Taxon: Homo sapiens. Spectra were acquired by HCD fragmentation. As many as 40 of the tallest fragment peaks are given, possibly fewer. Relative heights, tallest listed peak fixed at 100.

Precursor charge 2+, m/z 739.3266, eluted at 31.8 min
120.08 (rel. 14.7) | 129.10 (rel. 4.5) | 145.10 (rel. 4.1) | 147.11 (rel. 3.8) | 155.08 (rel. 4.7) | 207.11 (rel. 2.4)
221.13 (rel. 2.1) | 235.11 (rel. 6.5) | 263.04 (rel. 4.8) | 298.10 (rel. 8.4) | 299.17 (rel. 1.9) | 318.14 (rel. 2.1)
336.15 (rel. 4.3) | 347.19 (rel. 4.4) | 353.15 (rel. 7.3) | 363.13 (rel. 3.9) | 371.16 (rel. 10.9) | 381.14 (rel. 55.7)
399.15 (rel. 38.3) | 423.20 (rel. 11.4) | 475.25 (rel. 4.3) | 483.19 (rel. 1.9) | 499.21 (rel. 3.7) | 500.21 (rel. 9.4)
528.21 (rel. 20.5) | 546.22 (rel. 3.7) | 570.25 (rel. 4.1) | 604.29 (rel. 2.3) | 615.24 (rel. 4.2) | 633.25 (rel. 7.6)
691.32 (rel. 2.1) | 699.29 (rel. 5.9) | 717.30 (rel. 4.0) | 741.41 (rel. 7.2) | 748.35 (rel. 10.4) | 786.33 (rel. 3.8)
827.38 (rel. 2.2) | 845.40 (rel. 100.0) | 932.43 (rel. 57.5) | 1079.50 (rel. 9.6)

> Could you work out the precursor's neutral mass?
1476.639 Da [(m/z − 1.00728) × 2].

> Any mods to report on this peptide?
Yes - cyclisation to pyroglutamate on the N-terminus.

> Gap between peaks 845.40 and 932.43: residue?
Here the gap is 87.03, a match for serine (S) with its residue mass of 87.03.

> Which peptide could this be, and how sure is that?
(pyro)-QDATFSPGSEQAEK - 0.99

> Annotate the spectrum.
120.08 -> F immonium | 129.10 -> y1-H2O | 147.11 -> y1 | 155.08 -> int. PG | 207.11 -> int. FS-CO | 235.11 -> int. FS | 298.10 -> b3 | 318.14 -> int. TFS-H2O | 336.15 -> int. TFS | 347.19 -> y3 | 371.16 -> a4 | 381.14 -> b4-H2O | 399.15 -> b4 | 423.20 -> y8++ | 475.25 -> y4 | 499.21 -> int. PGSEQ | 528.21 -> b5-H2O | 546.22 -> b5 | 604.29 -> y5 | 615.24 -> b6-H2O | 633.25 -> b6 | 691.32 -> y6 | 748.35 -> y7 | 827.38 -> y8-H2O | 845.40 -> y8 | 932.43 -> y9 | 1079.50 -> y10

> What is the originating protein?
Zinc finger C3HC-type protein 1 (ZC3HC1, Q86WB0), residues 330 to 343.

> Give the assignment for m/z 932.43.
The ion y9 accounts for m/z 932.43: the last 9 residues (SPGSEQAEK), charge 1+.

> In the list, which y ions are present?
y1, y3, y4, y5, y6, y7, y8, y9 and y10.